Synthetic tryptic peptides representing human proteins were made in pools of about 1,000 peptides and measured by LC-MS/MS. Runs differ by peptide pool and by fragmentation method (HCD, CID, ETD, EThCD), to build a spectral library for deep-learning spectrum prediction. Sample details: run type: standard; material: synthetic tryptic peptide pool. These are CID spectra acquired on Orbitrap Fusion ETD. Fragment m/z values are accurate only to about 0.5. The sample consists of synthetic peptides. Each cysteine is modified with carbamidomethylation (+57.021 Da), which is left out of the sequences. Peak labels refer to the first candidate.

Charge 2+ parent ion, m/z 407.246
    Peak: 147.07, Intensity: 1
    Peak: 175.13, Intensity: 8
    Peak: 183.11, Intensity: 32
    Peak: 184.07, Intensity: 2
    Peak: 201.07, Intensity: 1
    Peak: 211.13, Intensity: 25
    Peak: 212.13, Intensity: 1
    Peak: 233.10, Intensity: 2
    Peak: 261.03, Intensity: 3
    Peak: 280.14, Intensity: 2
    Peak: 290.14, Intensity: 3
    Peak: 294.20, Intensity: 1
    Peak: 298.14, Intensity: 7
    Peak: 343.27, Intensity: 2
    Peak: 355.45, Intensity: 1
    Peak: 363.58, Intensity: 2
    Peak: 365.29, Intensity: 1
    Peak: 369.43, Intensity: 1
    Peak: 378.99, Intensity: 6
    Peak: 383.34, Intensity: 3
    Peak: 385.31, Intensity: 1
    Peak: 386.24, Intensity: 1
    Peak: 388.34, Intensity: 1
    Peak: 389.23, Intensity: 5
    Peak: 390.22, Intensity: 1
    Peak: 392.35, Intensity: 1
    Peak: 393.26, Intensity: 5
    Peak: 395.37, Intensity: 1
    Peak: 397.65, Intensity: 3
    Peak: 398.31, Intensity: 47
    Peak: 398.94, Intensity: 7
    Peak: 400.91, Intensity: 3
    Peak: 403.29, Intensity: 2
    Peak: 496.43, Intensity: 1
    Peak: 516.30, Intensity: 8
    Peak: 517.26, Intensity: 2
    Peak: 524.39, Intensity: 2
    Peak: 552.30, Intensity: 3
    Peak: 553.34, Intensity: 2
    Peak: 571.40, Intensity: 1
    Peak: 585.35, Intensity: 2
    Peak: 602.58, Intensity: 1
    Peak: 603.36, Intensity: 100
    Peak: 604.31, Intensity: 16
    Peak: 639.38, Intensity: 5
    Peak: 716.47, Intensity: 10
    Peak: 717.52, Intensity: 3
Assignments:
mz,ion
175.13,y1
290.14,y2
403.29,y3
516.30,y4
603.36,y5
716.47,y6
211.13,b2
298.14,b3
639.38,b6
585.35,y5-18
393.26,b4-18
183.11,a2
383.34,a4
398.31,precursor-18(2+)
517.26,y4 iso1
604.31,y5 iso1
717.52,y6 iso1
Possible peptides:
1. PLSILDR | 99%
Calculated monoisotopic mass: 812.4756 Da
Observed mass: 812.477 Da
Stretches of unproven order: none